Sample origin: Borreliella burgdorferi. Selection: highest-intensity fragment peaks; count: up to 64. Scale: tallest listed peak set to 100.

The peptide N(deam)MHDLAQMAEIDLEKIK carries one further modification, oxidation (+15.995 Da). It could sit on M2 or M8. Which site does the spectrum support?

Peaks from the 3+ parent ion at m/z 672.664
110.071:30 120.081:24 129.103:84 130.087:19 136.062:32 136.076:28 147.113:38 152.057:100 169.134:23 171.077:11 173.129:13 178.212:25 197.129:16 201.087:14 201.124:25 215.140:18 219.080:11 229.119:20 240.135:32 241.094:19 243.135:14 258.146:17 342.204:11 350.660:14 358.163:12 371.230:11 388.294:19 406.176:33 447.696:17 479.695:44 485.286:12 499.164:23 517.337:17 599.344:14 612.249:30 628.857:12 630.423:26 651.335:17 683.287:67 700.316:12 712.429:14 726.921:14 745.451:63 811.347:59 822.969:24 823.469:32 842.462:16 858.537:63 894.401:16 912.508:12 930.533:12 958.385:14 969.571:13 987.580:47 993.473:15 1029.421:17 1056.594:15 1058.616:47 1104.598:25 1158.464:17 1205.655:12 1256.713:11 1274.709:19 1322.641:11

Ion(s) b(7)++ at 406.176, b(6)+ at 683.287 and b(7)+ at 811.347: match for M8, no match for M2. With the modification at M8, the peptide reads N(deam)MHDLAQM(ox)AEIDLEKIK.

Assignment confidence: 99%
Ions assigned:
110.071 imm. H
129.103 y(1)-H2O+
130.087 y(1)-NH3+
147.113 y(1)+
201.087 AE internal
201.124 DL-CO internal
215.140 EI-CO internal
219.080 a(2)+
229.119 DL internal
240.135 EK-H2O internal
243.135 EI internal
258.146 EK internal
342.204 IDL internal
358.163 EID internal
371.230 LEK internal
388.294 y(3)+
406.176 b(7)++
479.695 b(8)++
485.286 y(8)-H2O++
499.164 b(4)+
517.337 y(4)+
612.249 b(5)+
630.423 y(5)+
651.335 p-CH4SO+++
683.287 b(6)+
745.451 y(6)+
811.347 b(7)+
858.537 y(7)+
958.385 b(8)+
969.571 y(8)-H2O+
987.580 y(8)+
1029.421 b(9)+
1058.616 y(9)+
1158.464 b(10)+
1205.655 y(10)+